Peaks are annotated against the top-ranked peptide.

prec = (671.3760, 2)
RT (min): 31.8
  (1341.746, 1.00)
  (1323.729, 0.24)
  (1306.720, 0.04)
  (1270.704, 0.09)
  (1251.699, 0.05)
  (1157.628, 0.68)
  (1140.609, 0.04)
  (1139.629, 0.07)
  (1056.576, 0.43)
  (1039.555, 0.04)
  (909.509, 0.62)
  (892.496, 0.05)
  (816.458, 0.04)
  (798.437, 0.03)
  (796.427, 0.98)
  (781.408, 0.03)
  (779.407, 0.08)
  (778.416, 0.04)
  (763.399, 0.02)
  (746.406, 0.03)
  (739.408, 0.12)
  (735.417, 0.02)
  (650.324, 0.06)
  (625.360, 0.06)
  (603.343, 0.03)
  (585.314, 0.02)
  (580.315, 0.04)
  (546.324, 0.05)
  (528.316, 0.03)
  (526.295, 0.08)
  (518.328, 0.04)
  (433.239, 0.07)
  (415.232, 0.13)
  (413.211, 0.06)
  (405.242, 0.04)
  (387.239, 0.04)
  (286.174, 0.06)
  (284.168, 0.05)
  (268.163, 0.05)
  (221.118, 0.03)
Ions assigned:
y2 +HK 284.168
y3 +E 413.211
y4 +L 526.295
y5 +V 625.360
y6 +N 739.408
y7 +G 796.427
y8 +L 909.509
y9 +F 1056.576
y10 +T 1157.628
y11 +L 1270.704
b3 +ALT 286.174
b4 +F 433.239
b5 +L 546.324
b6 +G 603.343
b8 +NV 816.458
y7-H2O 778.416
y7-NH3 779.407
y9-NH3 1039.555
y10-NH3 1140.609
b3-H2O 268.163
b4-H2O 415.232
b5-H2O 528.316
b8-H2O 798.437
a5 518.328
precursor 1341.746
First choice: ALTFLGNVLEHK
Reliability: confident, 99%
Runners-up: none
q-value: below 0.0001; Precursor neutral mass: 1340.737 Da; Order taken from the database: H11-K12

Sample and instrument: Derived from Periconia digitata. Sample conditions: strain: Y3 (CNCM I-4278); material: mycelium. The digest was prepared with trypsin. Measurements were performed with timsTOF Pro as the instrument.